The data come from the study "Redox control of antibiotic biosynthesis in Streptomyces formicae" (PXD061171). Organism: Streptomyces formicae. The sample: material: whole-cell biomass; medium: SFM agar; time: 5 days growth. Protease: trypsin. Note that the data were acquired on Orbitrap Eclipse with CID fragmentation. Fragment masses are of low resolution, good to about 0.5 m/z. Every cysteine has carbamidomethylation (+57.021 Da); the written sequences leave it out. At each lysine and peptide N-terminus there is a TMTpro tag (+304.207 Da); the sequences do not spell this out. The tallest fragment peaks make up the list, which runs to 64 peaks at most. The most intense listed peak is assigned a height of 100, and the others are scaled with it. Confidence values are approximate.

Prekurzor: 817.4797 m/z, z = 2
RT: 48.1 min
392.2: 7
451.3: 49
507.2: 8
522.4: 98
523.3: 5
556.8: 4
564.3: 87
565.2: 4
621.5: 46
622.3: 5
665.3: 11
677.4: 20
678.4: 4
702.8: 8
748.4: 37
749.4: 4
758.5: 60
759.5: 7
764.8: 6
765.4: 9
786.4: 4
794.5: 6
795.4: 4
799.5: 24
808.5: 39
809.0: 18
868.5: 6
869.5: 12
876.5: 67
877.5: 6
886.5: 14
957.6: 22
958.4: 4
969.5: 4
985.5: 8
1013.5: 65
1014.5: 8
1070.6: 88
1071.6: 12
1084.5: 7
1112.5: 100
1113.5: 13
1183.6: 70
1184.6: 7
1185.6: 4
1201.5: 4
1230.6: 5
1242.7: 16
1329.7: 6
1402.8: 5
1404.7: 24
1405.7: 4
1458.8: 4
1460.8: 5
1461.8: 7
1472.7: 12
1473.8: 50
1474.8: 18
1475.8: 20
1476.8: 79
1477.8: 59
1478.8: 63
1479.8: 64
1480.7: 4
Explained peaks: {"y1": 451.3, "y2": 522.4, "y3": 621.5, "y4": 758.5, "y5": 886.5, "y6": 957.6, "y7": 1070.6, "y9": 1242.7, "b1": 392.2, "b3": 564.3, "b4": 677.4, "b5": 748.4, "b6": 876.5, "b7": 1013.5, "b7^2": 507.2, "b8": 1112.5, "b8^2": 556.8, "b9": 1183.6, "y5-18": 868.5, "y5-17": 869.5, "a7": 985.5, "a8": 1084.5, "prec-18^2": 808.5, "y2 isotope": 523.3, "b3 isotope": 565.2, "y3 isotope": 622.3, "b4 isotope": 678.4, "b5 isotope": 749.4, "y4 isotope": 759.5, "b6 isotope": 877.5, "b7 isotope": 1014.5, "y7 isotope": 1071.6, "b8 isotope": 1113.5, "b9 isotope": 1184.6}
Proposed peptide: SGDLAQHVAK, very high, 99%
Modified residues: only the fixed ones | Backbone bonds with an ion: 8 of 9 | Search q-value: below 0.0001 | Measured neutral mass: 1632.945 Da | Order taken from the database: G2-D3